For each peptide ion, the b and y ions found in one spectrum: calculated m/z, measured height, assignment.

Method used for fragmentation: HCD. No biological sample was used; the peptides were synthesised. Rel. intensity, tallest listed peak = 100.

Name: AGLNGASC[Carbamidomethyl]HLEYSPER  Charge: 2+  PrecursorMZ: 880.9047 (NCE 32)
mz=175.119, int=33, id=y1
mz=242.150, int=16, id=b3
mz=401.214, int=44, id=y3
mz=488.246, int=49, id=y4
mz=515.751, int=19, id=y8++
mz=595.767, int=13, id=y9++
mz=639.283, int=22, id=y10++
mz=651.310, int=65, id=y5
mz=674.801, int=11, id=y11++
mz=703.312, int=42, id=y12++
mz=760.333, int=54, id=y13++
mz=780.352, int=84, id=y6
mz=816.875, int=12, id=y14++
mz=845.386, int=18, id=y15++
mz=868.373, int=13, id=b9
mz=893.436, int=65, id=y7
mz=981.457, int=20, id=b10
mz=1030.495, int=72, id=y8
mz=1110.500, int=20, id=b11
mz=1190.526, int=49, id=y9
mz=1273.563, int=10, id=b12
mz=1277.558, int=100, id=y10
mz=1348.595, int=26, id=y11
mz=1405.616, int=57, id=y12
mz=1519.659, int=26, id=y13

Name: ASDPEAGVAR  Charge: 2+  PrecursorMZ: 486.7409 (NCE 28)
mz=159.076, int=7, id=b2
mz=175.119, int=2, id=y1
mz=246.156, int=3, id=y2
mz=274.103, int=8, id=b3
mz=345.224, int=1, id=y3
mz=350.193, int=100, id=y7++
mz=371.156, int=1, id=b4
mz=402.246, int=15, id=y4
mz=407.706, int=20, id=y8++
mz=473.283, int=19, id=y5
mz=500.199, int=1, id=b5
mz=571.236, int=2, id=b6
mz=602.326, int=12, id=y6
mz=699.378, int=57, id=y7
mz=814.405, int=14, id=y8
mz=901.437, int=2, id=y9

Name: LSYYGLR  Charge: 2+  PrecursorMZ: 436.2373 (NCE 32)
mz=175.119, int=20, id=y1
mz=201.123, int=23, id=b2
mz=288.203, int=3, id=y2
mz=336.179, int=2, id=y5++
mz=345.224, int=44, id=y3
mz=508.288, int=69, id=y4
mz=671.351, int=90, id=y5
mz=758.383, int=100, id=y6

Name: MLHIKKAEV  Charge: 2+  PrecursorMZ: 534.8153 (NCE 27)
mz=118.086, int=2, id=y1
mz=245.132, int=6, id=b2
mz=247.129, int=2, id=y2
mz=318.166, int=1, id=y3
mz=382.191, int=29, id=b3
mz=411.755, int=2, id=b7++
mz=412.753, int=100, id=y7++
mz=446.261, int=6, id=y4
mz=469.295, int=15, id=y8++
mz=476.276, int=36, id=b8++
mz=495.275, int=9, id=b4
mz=574.356, int=19, id=y5
mz=623.370, int=2, id=b5
mz=687.440, int=21, id=y6
mz=751.465, int=4, id=b6
mz=822.502, int=5, id=b7
mz=824.499, int=16, id=y7
mz=937.583, int=2, id=y8
mz=951.544, int=2, id=b8

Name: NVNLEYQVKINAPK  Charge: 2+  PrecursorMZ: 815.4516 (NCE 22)
mz=147.113, int=2, id=y1
mz=214.119, int=32, id=b2
mz=244.166, int=51, id=y2
mz=315.203, int=15, id=y3
mz=328.162, int=25, id=b3
mz=429.246, int=19, id=y4
mz=441.246, int=21, id=b4
mz=530.811, int=3, id=y9++
mz=542.330, int=18, id=y5
mz=570.288, int=23, id=b5
mz=595.332, int=4, id=y10++
mz=651.874, int=7, id=y11++
mz=670.425, int=21, id=y6
mz=693.872, int=4, id=b12++
mz=708.896, int=100, id=y12++
mz=733.352, int=8, id=b6
mz=758.430, int=10, id=y13++
mz=769.493, int=15, id=y7
mz=861.410, int=8, id=b7
mz=897.552, int=19, id=y8
mz=960.479, int=17, id=b8
mz=1060.615, int=51, id=y9
mz=1088.573, int=3, id=b9
mz=1189.658, int=38, id=y10
mz=1201.658, int=12, id=b10
mz=1302.742, int=14, id=y11
mz=1315.700, int=9, id=b11
mz=1386.738, int=26, id=b12
mz=1416.785, int=22, id=y12